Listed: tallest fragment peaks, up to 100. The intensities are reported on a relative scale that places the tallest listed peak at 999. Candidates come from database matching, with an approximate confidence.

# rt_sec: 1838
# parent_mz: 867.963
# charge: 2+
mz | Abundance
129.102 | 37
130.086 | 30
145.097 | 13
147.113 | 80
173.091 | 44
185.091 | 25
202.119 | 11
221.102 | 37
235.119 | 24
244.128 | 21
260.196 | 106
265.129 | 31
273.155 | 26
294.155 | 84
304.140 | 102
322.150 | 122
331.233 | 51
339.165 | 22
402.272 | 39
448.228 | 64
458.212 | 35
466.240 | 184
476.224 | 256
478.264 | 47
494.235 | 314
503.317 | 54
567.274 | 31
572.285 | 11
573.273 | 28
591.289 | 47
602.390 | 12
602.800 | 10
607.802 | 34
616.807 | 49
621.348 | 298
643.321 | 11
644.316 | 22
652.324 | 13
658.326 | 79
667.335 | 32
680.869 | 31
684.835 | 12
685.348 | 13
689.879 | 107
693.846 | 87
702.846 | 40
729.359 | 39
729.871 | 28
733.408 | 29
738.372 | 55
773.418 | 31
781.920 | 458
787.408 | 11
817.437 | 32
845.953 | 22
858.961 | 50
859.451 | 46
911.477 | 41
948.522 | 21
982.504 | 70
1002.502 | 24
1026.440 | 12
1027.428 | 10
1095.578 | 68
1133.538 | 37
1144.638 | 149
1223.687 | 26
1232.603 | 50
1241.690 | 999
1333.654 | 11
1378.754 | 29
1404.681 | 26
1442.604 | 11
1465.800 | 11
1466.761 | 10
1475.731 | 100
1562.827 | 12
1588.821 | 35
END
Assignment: TAPSHPPVSQMVTAAIK (almost certain)
Elemental formula: C76H127N21O23S
Calculated monoisotopic mass: 1733.9134 Da
Bonds covered: 14 of 16
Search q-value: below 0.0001
Source protein: H15 domain-containing protein (NEZAVI_LOCUS2973, A0A9P0E8K8)
Location: 35-51
Protein's organism: Nezara viridula
Measured neutral mass: 1733.911 Da
Annotation: [(147.113, "y1"), (260.196, "y2"), (331.233, "y3"), (402.272, "y4"), (503.317, "y5"), (602.390, "y6"), (948.522, "y9"), (1144.638, "y11"), (1241.690, "y12"), (621.348, "y12 2+"), (1378.754, "y13"), (689.879, "y13 2+"), (1465.800, "y14"), (1562.827, "y15"), (781.920, "y15 2+"), (817.437, "y16 2+"), (173.091, "b2"), (494.235, "b5"), (591.289, "b6"), (787.408, "b8"), (1002.502, "b10"), (1133.538, "b11"), (567.274, "b11 2+"), (1232.603, "b12"), (616.807, "b12 2+"), (1333.654, "b13"), (667.335, "b13 2+"), (1404.681, "b14"), (702.846, "b14 2+"), (1475.731, "b15"), (738.372, "b15 2+"), (1588.821, "b16"), (129.102, "y1-H2O"), (130.086, "y1-NH3"), (1223.687, "y12-H2O"), (680.869, "y13-H2O 2+"), (773.418, "y15-NH3 2+"), (339.165, "b4-H2O"), (476.224, "b5-H2O"), (573.273, "b6-H2O"), (607.802, "b12-H2O 2+"), (658.326, "b13-H2O 2+"), (693.846, "b14-H2O 2+"), (729.359, "b15-H2O 2+"), (145.097, "a2"), (466.240, "a5"), (858.961, "parent-H2O 2+"), (859.451, "parent-NH3 2+"), (185.091, "int PS"), (235.119, "int HP"), (244.128, "int TAA"), (304.140, "int PSH-H2O"), (322.150, "int PSH")]

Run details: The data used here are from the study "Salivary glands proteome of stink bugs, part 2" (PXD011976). Source species: Nezara viridula. Sample details: material: salivary glands; sex and stage: mature female; extract: soluble protein extract, trypsin digest. The peptides come from proteins digested with trypsin. Acquisition instrument: Q Exactive Plus.